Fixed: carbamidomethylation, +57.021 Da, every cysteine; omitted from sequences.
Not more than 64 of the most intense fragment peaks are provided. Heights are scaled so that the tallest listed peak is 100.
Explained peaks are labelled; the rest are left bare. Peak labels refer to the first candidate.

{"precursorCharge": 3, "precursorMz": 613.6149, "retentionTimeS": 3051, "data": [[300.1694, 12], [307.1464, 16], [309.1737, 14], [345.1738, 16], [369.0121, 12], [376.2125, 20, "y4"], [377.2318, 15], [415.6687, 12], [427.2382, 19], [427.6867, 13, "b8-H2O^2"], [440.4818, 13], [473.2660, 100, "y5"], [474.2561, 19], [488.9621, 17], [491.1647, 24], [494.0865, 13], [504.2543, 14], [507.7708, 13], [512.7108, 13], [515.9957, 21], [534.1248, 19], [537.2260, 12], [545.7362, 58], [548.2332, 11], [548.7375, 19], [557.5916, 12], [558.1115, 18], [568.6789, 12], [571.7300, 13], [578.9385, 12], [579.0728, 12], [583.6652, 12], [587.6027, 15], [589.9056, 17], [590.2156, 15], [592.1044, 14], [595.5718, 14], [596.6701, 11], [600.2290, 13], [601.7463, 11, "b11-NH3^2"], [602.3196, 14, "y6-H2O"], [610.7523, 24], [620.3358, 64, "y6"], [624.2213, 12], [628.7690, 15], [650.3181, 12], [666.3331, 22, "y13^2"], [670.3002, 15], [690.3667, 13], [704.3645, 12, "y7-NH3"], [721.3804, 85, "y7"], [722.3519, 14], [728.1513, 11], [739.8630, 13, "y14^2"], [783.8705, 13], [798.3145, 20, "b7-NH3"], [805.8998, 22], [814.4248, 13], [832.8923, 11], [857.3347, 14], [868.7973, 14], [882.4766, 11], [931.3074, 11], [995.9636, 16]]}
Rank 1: DNMFHGLGT[Dehydrated]YTFPTGAK
Estimated confidence: 0.35
Also possible: none

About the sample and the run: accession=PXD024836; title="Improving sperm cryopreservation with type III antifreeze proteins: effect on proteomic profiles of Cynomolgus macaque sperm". Sample conditions: organism: Macaca fascicularis; material: sperm. Digestion was done with trypsin. Tandem mass spectra were obtained on timsTOF Pro.